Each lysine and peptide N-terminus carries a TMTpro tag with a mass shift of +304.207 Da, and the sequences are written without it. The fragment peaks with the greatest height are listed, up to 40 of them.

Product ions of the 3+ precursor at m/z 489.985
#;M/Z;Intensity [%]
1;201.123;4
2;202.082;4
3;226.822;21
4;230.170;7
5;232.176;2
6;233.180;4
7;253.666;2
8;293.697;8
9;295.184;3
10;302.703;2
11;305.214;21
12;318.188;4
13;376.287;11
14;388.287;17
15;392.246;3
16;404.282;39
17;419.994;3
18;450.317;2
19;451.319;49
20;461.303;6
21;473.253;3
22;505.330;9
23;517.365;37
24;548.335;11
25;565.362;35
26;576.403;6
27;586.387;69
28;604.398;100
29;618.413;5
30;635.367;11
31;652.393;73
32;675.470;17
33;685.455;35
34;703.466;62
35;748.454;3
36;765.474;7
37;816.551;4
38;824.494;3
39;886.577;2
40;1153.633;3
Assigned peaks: 451.319 is y1 +K, 565.362 is y2 +N, 652.393 is y3 +S, 765.474 is y4 +I, 404.282 is b1 +V, 517.365 is b2 +L, 604.398 is b3 +S, 703.466 is b4 +V, 816.551 is b5 +I, 548.335 is y2-17, 635.367 is y3-17, 318.188 is y3-17^2+, 748.454 is y4-17, 586.387 is b3-18, 685.455 is b4-18, 376.287 is a1, 576.403 is a3, 675.470 is a4, 201.123 is int LS, 202.082 is int SN, 305.214 is intact tag
Ranked matches:
1) VLSVISNK (prob. 99%)
Modified residues: only the fixed ones
Chemical formula: C54[13C]14H120N12[15N]4O18
Calculated mass: 1466.9318 Da
Share of listed intensity explained: 85%
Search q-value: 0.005
Protein: S1/P1 Nuclease (Bd0441, Q6MQM4)
Position in protein: 248-255
Organism: Bdellovibrio bacteriovorus
Precursor neutral mass: 1466.933 Da
Order taken from the database: none

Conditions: The sample is from Bdellovibrio bacteriovorus HD100. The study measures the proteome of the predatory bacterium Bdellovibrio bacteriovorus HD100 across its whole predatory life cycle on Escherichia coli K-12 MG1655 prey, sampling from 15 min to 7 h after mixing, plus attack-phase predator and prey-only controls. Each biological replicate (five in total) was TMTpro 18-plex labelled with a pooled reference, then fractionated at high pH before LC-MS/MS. Experimental condition: strain: HD100 and K-12 MG1655; material: cell pellet; genotype: wild type; medium: Ca/HEPES buffer. The protease used was trypsin. The measurements were made on Orbitrap Fusion Lumos.